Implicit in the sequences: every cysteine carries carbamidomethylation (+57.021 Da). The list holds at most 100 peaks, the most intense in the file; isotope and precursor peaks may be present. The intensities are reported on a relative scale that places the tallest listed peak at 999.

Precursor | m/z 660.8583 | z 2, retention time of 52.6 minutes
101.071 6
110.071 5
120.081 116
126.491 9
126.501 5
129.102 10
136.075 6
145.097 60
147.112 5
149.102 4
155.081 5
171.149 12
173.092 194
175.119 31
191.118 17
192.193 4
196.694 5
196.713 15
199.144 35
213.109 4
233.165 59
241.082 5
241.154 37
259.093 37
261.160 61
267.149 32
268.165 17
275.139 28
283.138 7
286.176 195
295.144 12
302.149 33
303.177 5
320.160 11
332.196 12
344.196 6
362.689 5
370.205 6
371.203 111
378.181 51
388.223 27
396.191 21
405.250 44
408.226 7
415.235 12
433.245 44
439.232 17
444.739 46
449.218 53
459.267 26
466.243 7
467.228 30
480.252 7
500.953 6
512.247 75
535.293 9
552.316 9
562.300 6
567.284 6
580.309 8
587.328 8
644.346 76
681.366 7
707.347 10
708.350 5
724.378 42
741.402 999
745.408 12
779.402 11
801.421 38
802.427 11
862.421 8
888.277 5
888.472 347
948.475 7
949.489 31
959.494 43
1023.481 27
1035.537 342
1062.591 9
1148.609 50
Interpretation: TAIFFPGQGVQR
Chance of being right: 0.99
Other candidates: none
Mods: none
Calculated mass: 1319.6986 Da
Precursor error: +2.6 ppm
Matched intensity: 80%
Cleavages seen: 9 of 11
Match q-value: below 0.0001
Source protein: [acyl-carrier-protein] S-malonyltransferase (SMACR_06184, A0A8S8ZVA3)
Protein positions: 61-72
Precursor neutral mass: 1319.702 Da
Order taken from the database: T1-A2, G9-V10
Annotation:
- y7, 741.402
- y8, 888.472
- y9, 1035.537
- b3, 286.176
- b2, 173.092
- imm(F), 120.081
- y7(2+), 371.203
- y6, 644.346
- int(IF), 261.160
- a2, 145.097
- int(IF-CO), 233.165
- int(FFPG), 449.218
- y8(2+), 444.739
- b4, 433.245
- a4, 405.250
- y7-NH3, 724.378
- int(FPG), 302.149
- int(FF-CO), 267.149
- y1, 175.119
- y4, 459.267
- int(PGQGV), 439.232
- b3-H2O, 268.165
- int(AIF), 332.196
- b4-H2O, 415.235
- int(FF), 295.144
- a5, 552.316
- y5, 587.328
- b5, 580.309
- int(PGQ), 283.138
- int(IFF), 408.226
- int(PGQGVQ), 567.284
- b5-H2O, 562.300
- imm(Q), 101.071
- y7-NH3(2+), 362.689
- b2-H2O, 155.081
- y2, 303.177

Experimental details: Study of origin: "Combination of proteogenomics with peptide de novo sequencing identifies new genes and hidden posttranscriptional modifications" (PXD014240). The analysed material came from Sordaria macrospora. Conditions of this sample: strain: R19027 (wild type); genotype: wild type; genome: PRJNA391581; material: mycelium; time: 7 days; medium: BMM liquid medium; method: trypsin digestion, pH 8. Protease: trypsin.